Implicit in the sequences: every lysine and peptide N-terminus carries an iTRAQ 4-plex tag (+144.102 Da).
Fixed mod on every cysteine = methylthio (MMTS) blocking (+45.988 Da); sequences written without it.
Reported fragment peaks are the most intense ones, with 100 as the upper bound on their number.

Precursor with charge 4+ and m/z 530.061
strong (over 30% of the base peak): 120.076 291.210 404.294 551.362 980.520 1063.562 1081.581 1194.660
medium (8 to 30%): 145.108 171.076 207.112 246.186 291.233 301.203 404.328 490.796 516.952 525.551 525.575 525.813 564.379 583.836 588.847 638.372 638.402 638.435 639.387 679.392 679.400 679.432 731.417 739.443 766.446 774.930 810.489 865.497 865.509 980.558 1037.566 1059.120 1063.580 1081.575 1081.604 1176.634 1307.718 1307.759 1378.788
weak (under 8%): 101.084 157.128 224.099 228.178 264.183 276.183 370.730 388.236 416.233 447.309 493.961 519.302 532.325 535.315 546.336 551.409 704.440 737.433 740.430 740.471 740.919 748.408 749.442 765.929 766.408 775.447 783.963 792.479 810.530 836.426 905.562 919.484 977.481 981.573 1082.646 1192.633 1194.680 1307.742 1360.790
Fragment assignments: 145.108 tag ion; 264.183 a1; 276.183 y3 2+; 291.210 y1; 404.294 y2; 525.551 prec-H2O 4+; 525.813 prec-NH3 4+; 551.362 y3; 564.379 b2; 638.402 y4; 679.400 b3; 731.417 b11-H2O 2+; 739.443 y5; 740.430 b11 2+; 766.446 b4; 774.930 b12-H2O 2+; 792.479 y6-H2O; 810.489 y6; 865.497 b5; 905.562 y7-H2O; 980.520 b6; 1063.562 b7-H2O; 1081.575 b7; 1176.634 b8-H2O; 1194.660 b8; 1307.742 b9; 1360.790 b10-H2O; 1378.788 b10
Call: FKDSVDTILATSFLK
Confidence: 0.99
Molecular formula: C90[13C]9H161N20[15N]3O27 | Calculated monoisotopic mass: 2116.2145 Da | Share of listed intensity explained: 52% | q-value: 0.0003 | Stretches of unproven order: F1-K2

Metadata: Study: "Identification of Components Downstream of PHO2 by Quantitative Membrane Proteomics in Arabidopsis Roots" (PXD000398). Sample species: Arabidopsis thaliana. Root membrane proteins were digested with trypsin, labelled with iTRAQ 4-plex and fractionated by SCX. LC-MS/MS ran on a Waters Q-TOF Premier (replicate 1) or an AB SCIEX TripleTOF 5600 (replicates 2 and 3). Sample conditions: material: root; fraction: SCX fraction 48. Enzymatic digestion was performed using trypsin. Measurements were performed with TripleTOF 5600 as the instrument.